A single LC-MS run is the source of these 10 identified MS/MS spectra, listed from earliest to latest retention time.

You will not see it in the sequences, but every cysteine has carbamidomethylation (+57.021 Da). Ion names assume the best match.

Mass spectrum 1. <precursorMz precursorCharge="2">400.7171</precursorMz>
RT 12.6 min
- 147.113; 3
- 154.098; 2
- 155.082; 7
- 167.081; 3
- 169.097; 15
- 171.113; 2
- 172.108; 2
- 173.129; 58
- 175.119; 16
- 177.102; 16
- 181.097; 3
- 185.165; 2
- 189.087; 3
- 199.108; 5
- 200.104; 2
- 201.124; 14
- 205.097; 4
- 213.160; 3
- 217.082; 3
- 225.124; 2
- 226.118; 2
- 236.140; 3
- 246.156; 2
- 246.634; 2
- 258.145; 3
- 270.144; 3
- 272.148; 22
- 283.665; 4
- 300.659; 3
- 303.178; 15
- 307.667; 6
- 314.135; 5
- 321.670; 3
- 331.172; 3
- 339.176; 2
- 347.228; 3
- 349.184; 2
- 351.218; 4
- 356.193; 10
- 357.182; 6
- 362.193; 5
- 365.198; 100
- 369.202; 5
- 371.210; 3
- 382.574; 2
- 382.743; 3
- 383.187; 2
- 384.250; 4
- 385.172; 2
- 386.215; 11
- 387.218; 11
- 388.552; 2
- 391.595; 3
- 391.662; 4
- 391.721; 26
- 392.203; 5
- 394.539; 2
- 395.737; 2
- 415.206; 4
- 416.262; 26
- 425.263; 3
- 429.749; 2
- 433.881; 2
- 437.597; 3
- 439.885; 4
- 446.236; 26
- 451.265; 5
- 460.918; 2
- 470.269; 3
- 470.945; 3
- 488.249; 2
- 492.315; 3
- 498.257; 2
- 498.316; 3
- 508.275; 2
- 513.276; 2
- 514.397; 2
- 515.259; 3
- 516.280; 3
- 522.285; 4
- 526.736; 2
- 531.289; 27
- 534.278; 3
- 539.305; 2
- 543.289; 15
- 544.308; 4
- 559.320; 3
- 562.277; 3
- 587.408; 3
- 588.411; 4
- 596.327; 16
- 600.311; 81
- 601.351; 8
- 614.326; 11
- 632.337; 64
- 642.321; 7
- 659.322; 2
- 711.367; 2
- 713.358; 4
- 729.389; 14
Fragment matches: 169.097 [b2]; 175.119 [y1]; 246.156 [y2]; 270.144 [b3]; 303.178 [y3]; 307.667 [y6-H2O(2+)]; 314.135 [internal PTD]; 356.193 [y7-H2O(2+)]; 365.198 [y7(2+)]; 385.172 [b4]; 392.203 [prec-NH3(2+)]; 416.262 [y4]; 498.257 [b5]; 513.276 [y5-H2O]; 531.289 [y5]; 614.326 [y6-H2O]; 632.337 [y6]; 729.389 [y7]
Candidate peptides:
1. APTDLGAR [0.99]

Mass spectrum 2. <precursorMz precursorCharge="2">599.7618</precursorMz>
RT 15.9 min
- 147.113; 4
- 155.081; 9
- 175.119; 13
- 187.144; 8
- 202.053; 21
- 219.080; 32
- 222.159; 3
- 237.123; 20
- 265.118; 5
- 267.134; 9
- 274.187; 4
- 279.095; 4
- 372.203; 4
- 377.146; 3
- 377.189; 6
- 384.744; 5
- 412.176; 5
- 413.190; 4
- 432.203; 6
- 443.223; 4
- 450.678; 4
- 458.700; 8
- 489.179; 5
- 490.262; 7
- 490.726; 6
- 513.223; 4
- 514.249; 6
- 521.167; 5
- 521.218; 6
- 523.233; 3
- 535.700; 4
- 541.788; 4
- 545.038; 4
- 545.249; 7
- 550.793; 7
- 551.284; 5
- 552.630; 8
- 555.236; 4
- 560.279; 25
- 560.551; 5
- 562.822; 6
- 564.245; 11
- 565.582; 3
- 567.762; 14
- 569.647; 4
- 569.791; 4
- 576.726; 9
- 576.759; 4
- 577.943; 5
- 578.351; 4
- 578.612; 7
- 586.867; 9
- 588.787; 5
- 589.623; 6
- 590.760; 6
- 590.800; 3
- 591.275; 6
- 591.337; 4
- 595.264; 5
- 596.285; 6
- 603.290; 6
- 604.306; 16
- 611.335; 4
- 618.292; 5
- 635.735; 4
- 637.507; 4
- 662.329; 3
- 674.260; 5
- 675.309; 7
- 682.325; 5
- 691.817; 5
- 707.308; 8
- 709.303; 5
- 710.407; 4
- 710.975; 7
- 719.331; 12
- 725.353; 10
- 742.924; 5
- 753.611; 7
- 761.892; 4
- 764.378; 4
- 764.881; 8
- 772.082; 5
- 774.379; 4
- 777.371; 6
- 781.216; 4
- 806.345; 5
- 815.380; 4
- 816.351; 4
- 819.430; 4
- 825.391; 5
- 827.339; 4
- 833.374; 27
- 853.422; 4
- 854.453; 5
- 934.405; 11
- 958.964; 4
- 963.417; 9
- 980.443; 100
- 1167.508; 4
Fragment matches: 155.081 [b2-CH4SO]; 175.119 [y1]; 219.080 [b2]; 274.187 [y2]; 377.146 [internal FND]; 490.262 [y4]; 490.726 [y8(2+)]; 555.236 [y9-H2O(2+)]; 564.245 [y9(2+)]; 567.762 [prec-CH4SO(2+)]; 590.760 [prec-H2O(2+)]; 604.306 [y5]; 719.331 [y6]; 816.351 [y7-NH3]; 833.374 [y7]; 963.417 [y8-NH3]; 980.443 [y8]
Candidate peptides:
1. AM[Oxidation]FNDNSEVR [0.99]

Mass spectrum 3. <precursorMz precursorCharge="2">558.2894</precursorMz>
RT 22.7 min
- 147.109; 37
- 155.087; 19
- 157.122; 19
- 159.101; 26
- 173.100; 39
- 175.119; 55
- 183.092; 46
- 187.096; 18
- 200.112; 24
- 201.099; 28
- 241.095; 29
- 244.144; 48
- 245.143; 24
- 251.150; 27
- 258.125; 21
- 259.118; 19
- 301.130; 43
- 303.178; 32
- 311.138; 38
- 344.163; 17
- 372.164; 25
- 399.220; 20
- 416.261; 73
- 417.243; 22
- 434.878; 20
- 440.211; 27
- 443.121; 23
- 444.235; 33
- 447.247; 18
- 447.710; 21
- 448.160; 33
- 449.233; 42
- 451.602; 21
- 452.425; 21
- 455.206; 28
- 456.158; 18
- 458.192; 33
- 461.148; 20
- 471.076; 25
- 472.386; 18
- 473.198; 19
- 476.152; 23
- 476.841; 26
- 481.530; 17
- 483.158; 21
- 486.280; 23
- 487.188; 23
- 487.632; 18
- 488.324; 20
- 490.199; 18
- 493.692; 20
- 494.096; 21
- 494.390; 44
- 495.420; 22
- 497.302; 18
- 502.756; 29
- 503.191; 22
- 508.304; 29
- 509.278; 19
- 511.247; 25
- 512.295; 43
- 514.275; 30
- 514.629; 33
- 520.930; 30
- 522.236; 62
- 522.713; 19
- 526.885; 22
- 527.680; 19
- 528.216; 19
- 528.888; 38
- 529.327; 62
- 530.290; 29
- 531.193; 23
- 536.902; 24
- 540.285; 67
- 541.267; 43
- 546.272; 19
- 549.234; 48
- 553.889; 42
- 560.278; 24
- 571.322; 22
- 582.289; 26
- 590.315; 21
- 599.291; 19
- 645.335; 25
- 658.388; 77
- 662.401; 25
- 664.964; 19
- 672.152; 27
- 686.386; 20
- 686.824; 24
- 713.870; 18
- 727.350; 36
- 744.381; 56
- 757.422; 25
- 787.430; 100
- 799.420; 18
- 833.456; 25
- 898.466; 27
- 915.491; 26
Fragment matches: 175.119 [y1]; 303.178 [y2]; 311.138 [b3-H2O]; 416.261 [y3]; 458.192 [b4]; 658.388 [y5]; 787.430 [y6]; 898.466 [y7-NH3]; 915.491 [y7]
Candidate peptides:
1. EAQEEILQR [0.99]

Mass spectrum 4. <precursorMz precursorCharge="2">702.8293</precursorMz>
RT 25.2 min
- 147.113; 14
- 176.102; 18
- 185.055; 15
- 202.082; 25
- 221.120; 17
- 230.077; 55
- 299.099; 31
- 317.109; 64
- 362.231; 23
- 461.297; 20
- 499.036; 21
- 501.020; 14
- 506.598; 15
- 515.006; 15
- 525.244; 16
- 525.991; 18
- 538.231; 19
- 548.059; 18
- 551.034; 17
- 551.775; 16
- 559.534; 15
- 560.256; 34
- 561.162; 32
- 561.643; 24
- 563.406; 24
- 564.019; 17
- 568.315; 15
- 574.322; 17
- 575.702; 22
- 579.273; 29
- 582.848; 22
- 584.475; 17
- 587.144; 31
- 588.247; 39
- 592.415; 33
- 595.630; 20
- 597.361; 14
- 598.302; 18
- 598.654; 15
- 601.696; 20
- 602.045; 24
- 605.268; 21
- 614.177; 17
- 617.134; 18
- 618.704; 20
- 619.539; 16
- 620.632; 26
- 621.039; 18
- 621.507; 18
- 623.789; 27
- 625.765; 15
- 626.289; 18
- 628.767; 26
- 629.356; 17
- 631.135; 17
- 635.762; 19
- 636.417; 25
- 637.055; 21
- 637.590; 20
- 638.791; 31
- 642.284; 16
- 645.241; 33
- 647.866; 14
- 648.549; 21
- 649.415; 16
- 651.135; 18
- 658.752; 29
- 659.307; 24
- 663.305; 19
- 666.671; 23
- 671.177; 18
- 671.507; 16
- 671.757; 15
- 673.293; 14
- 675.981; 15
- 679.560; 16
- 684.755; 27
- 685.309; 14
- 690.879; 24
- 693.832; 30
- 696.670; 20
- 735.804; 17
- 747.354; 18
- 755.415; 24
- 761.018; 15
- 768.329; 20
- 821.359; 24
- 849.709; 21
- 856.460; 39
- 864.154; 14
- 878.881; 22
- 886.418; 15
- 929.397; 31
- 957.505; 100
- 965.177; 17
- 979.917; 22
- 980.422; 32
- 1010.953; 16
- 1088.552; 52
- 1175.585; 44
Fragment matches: 147.113 [y1]; 202.082 [a2]; 230.077 [b2]; 299.099 [b3-H2O]; 317.109 [b3]; 693.832 [prec-H2O(2+)]; 755.415 [y6]; 856.460 [y7]; 957.505 [y8]; 1088.552 [y9]; 1175.585 [y10]
Candidate peptides:
1. DNSMTTYMVSKK [0.99]

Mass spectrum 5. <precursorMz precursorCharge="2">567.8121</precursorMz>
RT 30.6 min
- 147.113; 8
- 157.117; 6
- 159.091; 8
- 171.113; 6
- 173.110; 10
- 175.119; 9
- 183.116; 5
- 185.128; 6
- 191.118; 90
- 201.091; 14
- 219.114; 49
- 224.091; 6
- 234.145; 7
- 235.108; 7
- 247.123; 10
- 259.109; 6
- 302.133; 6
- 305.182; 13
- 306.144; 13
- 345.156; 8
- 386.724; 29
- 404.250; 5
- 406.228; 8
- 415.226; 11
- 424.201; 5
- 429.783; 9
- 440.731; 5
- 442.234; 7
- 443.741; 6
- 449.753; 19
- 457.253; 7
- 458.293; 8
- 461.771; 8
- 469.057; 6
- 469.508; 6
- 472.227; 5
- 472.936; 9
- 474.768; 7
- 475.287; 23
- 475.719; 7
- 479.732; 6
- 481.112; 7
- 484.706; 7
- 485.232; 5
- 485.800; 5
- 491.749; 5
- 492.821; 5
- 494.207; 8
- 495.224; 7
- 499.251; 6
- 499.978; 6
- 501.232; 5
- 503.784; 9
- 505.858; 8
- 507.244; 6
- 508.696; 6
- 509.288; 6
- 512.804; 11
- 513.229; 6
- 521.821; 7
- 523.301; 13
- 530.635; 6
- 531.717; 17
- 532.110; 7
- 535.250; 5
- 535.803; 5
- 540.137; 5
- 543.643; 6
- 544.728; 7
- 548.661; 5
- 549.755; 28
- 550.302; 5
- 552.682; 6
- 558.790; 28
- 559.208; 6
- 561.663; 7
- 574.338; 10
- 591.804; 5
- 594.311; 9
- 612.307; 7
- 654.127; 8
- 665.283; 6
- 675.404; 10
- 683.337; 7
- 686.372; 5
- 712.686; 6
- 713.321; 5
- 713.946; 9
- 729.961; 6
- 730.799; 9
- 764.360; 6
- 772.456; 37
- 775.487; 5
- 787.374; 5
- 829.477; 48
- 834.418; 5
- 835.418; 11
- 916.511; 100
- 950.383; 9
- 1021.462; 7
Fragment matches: 147.113 [y1]; 171.113 [internal VA]; 191.118 [a2]; 219.114 [b2]; 234.145 [y2]; 235.108 [internal FS]; 305.182 [y3]; 306.144 [b3]; 345.156 [b4-H2O]; 404.250 [y4]; 449.753 [y10-H2O(2+)]; 475.287 [y5]; 675.404 [y7]; 772.456 [y8]; 829.477 [y9]; 916.511 [y10]
Candidate peptides:
1. AFSGPTVAVASK [0.99]

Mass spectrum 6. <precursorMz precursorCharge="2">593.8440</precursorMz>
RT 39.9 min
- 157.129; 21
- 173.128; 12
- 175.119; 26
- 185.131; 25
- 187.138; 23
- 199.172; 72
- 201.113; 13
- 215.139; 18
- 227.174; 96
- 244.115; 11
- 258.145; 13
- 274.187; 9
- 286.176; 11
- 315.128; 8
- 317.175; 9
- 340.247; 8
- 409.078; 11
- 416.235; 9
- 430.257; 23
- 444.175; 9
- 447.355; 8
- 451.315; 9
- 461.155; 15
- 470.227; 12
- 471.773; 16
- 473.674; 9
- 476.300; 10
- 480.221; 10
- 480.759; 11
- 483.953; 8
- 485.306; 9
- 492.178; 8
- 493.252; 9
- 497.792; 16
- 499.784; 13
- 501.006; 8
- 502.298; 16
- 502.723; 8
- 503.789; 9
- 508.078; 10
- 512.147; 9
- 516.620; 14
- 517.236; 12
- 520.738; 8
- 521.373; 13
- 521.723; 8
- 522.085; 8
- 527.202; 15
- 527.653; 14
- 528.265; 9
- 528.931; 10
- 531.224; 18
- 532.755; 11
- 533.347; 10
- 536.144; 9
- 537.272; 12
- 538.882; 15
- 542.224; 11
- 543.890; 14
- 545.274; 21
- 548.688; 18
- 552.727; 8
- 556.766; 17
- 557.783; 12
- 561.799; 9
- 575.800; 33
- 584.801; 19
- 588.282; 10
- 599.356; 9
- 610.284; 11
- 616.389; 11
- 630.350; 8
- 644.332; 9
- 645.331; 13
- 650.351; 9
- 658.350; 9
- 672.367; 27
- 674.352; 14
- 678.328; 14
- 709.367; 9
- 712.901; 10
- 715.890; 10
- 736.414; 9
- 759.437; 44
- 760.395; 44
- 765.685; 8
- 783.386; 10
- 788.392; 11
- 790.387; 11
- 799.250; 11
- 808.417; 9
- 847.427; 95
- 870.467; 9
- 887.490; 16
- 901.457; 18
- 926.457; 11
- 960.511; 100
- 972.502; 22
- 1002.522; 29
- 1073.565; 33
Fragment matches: 175.119 [y1]; 227.174 [b2]; 258.145 [internal LSG]; 274.187 [y2]; 480.759 [y10(2+)]; 760.395 [y8]; 847.427 [y9]; 960.511 [y10]
Candidate peptides:
1. ILLSGGTDGVVR [0.90]

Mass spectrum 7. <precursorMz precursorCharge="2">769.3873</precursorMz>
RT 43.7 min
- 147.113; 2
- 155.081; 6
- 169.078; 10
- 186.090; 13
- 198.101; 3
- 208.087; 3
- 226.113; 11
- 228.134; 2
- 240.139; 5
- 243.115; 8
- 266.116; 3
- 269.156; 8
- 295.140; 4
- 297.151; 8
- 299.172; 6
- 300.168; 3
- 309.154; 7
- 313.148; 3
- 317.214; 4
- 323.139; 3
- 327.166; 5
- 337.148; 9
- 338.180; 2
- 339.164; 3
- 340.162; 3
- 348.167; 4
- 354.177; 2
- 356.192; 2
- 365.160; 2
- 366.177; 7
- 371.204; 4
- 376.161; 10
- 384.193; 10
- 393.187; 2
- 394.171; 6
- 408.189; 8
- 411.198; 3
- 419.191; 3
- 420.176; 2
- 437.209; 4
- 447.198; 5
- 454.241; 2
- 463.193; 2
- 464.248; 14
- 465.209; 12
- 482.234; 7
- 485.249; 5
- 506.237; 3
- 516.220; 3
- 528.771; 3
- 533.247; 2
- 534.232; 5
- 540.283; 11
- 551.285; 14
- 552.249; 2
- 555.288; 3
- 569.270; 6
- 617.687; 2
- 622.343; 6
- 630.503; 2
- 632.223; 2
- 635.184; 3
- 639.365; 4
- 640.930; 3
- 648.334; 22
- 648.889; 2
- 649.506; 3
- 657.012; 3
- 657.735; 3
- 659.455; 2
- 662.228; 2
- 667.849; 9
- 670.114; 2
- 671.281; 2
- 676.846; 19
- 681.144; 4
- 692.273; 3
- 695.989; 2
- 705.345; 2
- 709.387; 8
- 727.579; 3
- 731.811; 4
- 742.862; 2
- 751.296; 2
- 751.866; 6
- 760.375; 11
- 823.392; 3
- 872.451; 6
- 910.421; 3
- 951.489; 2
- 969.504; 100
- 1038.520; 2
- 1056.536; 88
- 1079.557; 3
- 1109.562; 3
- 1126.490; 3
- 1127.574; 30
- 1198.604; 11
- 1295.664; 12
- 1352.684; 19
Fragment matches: 147.113 [y1]; 155.081 [internal GP]; 186.090 [b2]; 317.214 [y3]; 323.139 [b4-NH3]; 327.166 [internal PAAS]; 340.162 [b4]; 354.177 [internal QGPA]; 393.187 [b5-H2O]; 394.171 [b5-NH3]; 411.198 [b5]; 419.191 [internal ASPY]; 454.241 [a6]; 465.209 [b6-NH3]; 482.234 [b6]; 528.771 [y10(2+)]; 555.288 [y11-H2O(2+)]; 569.270 [b7]; 648.334 [y13(2+)]; 676.846 [y14(2+)]; 709.387 [y7]; 760.375 [prec-H2O(2+)]; 872.451 [y8]; 951.489 [y9-H2O]; 969.504 [y9]; 1038.520 [y10-H2O]; 1056.536 [y10]; 1109.562 [y11-H2O]; 1127.574 [y11]; 1198.604 [y12]; 1295.664 [y13]; 1352.684 [y14]
Candidate peptides:
1. GQGPAASPYSASFGIK [0.99]

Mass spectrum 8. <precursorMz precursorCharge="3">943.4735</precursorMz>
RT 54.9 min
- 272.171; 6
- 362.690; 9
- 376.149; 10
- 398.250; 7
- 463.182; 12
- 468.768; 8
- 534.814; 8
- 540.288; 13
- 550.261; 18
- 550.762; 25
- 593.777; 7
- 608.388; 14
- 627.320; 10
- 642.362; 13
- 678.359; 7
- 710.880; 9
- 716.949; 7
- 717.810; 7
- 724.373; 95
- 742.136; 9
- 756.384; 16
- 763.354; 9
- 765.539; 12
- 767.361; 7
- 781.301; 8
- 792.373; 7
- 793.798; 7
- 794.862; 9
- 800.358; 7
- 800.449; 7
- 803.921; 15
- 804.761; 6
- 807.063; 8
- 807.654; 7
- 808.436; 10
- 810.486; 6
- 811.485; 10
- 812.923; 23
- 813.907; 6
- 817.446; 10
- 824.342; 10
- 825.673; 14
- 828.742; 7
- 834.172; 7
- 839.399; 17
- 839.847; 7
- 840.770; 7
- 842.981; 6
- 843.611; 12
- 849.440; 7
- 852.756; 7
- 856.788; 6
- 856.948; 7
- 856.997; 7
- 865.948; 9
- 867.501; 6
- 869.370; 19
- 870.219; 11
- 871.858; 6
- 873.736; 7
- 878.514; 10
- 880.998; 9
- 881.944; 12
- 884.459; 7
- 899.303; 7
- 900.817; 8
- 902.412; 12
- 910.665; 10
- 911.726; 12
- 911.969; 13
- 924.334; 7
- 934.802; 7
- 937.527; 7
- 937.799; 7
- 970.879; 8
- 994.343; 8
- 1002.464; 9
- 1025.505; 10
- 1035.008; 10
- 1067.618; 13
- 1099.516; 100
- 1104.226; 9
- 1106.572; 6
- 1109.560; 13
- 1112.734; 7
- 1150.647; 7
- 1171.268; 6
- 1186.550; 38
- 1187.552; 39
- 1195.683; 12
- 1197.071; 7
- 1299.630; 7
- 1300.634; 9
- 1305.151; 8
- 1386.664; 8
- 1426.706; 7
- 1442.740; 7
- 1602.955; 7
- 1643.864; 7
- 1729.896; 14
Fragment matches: 272.171 [y2]; 362.690 [y8(2+)]; 376.149 [internal PYD]; 398.250 [b4]; 463.182 [internal SPYD]; 468.768 [b10-H2O(2+)]; 540.288 [y6]; 550.261 [y11(2+)]; 593.777 [y12(2+)]; 608.388 [b6]; 627.320 [y7]; 724.373 [y8]; 756.384 [b15-H2O(2+)]; 810.486 [b8]; 812.923 [b16-H2O(2+)]; 839.399 [y9]; 867.501 [b9]; 937.799 [prec-NH3(3+)]; 1002.464 [y10]; 1067.618 [b11]; 1099.516 [y11]; 1186.550 [y12]; 1187.552 [y12 isotope]; 1195.683 [b12]; 1299.630 [y13]; 1300.634 [y13 isotope]; 1386.664 [y14]; 1442.740 [b14]; 1729.896 [b17]
Candidate peptides:
1. GARLPITTGSLQSCSLSPYDPSPGGGPR [0.99]

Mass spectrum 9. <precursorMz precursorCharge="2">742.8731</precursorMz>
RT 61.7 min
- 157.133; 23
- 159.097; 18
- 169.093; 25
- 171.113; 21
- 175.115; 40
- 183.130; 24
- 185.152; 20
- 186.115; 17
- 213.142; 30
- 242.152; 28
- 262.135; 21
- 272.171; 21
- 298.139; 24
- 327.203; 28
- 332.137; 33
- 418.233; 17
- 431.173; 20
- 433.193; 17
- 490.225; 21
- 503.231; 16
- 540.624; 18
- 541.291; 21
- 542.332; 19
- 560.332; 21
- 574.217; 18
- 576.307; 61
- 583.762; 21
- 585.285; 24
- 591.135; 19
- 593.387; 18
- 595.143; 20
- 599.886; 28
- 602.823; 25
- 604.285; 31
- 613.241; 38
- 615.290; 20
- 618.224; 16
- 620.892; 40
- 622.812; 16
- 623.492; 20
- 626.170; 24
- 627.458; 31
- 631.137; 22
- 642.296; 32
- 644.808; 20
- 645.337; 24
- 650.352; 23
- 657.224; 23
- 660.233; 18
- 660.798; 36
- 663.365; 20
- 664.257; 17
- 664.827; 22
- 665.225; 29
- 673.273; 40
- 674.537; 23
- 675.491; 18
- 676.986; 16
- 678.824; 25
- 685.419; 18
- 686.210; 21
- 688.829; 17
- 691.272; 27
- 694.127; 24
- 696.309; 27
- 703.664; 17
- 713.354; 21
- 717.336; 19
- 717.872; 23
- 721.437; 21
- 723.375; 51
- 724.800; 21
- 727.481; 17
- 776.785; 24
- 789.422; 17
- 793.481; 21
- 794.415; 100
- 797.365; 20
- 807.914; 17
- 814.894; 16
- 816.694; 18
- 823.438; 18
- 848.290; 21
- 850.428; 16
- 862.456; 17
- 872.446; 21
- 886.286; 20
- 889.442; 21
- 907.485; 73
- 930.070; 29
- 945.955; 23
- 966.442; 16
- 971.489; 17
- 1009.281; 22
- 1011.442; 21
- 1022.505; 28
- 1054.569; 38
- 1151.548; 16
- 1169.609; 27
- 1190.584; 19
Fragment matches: 169.093 [b2-H2O]; 175.115 [y1]; 298.139 [b3-H2O]; 418.233 [y4]; 431.173 [b4]; 576.307 [y6]; 723.375 [y7]; 794.415 [y8]; 907.485 [y9]; 1054.569 [y10]; 1169.609 [y11]
Candidate peptides:
1. VSEDFLAFSAGVSR [0.99]

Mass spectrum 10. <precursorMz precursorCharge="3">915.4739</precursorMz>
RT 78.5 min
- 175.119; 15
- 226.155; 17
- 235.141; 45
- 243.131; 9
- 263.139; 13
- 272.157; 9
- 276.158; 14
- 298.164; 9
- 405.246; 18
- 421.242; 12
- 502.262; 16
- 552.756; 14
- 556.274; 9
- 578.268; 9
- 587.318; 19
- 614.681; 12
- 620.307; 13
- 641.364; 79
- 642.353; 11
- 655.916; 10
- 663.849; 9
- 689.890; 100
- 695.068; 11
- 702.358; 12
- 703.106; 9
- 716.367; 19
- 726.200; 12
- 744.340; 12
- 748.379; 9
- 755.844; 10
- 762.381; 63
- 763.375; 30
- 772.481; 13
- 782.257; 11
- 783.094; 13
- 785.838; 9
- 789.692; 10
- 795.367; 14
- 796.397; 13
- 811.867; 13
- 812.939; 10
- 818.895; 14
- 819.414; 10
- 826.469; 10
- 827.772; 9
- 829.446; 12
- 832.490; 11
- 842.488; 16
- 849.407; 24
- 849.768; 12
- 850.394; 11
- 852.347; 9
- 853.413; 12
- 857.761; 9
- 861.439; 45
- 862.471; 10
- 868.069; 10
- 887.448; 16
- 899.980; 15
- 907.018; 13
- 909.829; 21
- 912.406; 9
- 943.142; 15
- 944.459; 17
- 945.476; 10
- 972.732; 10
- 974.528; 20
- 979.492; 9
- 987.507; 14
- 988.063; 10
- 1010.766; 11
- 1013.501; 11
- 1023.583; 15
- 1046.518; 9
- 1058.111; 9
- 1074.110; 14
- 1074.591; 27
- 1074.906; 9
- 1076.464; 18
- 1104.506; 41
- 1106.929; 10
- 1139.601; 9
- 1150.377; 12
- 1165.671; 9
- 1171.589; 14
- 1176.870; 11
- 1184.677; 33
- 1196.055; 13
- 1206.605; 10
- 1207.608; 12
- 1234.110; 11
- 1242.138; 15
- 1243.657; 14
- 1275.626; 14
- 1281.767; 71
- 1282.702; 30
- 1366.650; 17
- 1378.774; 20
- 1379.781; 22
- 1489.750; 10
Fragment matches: 175.119 [y1]; 235.141 [a2]; 263.139 [b2]; 502.262 [y4]; 587.318 [internal PKFDV]; 641.364 [y11(2+)]; 689.890 [y12(2+)]; 716.367 [internal PKFDVE]; 762.381 [y6]; 861.439 [y7]; 974.528 [y8]; 1046.518 [y18-H2O(2+)]; 1184.677 [y10]; 1206.605 [b10]; 1207.608 [b10 isotope]; 1378.774 [y12]; 1379.781 [y12 isotope]
Candidate peptides:
1. YVPKFDVELDCPPPIIVPYPETR [0.90]

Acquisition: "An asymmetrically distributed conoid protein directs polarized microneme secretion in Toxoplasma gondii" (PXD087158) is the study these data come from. Sample organism: Toxoplasma gondii ME49. Recorded for this sample: extract: streptavidin enrichment of biotinylated proteins, in-gel tryptic digest. The sample was digested using trypsin.